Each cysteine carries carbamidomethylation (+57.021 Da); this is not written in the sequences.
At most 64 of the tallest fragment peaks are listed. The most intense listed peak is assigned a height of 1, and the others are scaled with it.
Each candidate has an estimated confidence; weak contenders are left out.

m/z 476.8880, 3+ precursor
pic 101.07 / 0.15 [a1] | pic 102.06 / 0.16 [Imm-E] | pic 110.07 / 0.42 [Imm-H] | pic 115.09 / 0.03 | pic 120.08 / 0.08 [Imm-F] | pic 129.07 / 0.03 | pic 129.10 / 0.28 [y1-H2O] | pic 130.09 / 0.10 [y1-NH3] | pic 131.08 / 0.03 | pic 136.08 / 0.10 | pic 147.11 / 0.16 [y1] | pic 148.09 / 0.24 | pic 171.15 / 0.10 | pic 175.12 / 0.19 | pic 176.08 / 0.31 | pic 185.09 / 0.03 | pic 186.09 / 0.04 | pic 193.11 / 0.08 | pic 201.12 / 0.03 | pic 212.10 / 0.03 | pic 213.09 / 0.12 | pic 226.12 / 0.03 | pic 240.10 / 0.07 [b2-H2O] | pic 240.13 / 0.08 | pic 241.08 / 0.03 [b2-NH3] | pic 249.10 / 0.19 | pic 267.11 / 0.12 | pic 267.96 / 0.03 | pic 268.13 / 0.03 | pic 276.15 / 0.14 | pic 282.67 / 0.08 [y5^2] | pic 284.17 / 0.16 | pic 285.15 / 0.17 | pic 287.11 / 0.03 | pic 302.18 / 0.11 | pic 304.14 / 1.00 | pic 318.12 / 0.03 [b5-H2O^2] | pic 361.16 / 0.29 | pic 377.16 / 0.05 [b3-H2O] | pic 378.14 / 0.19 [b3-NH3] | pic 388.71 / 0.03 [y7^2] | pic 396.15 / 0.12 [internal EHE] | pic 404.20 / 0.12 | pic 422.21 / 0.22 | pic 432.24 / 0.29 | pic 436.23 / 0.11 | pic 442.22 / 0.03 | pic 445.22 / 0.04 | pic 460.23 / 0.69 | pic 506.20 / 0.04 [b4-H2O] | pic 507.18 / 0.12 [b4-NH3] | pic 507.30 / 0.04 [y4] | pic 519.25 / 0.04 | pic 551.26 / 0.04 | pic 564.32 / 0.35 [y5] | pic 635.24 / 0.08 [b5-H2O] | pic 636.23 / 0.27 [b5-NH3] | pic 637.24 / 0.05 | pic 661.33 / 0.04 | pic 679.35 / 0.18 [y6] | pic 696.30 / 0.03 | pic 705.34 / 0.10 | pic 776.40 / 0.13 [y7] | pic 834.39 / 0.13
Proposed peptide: QEHEEPDGGFRK (0.90)
Molecular formula: C60H89N19O22
Monoisotopic mass: 1427.6430 Da
From protein: Protein phosphatase 1 regulatory subunit 12C (Ppp1r12c, Q3UMT1)
Protein positions: 674-685
Precursor neutral mass: 1427.642 Da

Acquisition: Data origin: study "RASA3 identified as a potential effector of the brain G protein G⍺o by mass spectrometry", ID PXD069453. The specimen is from Mus musculus. Sample conditions: material: whole brain lysate immunoprecipitate; treatment: control IgG IP; extract: gel plug in-gel tryptic digest. Cleaved with trypsin. Note that the instrument was Q Exactive Plus.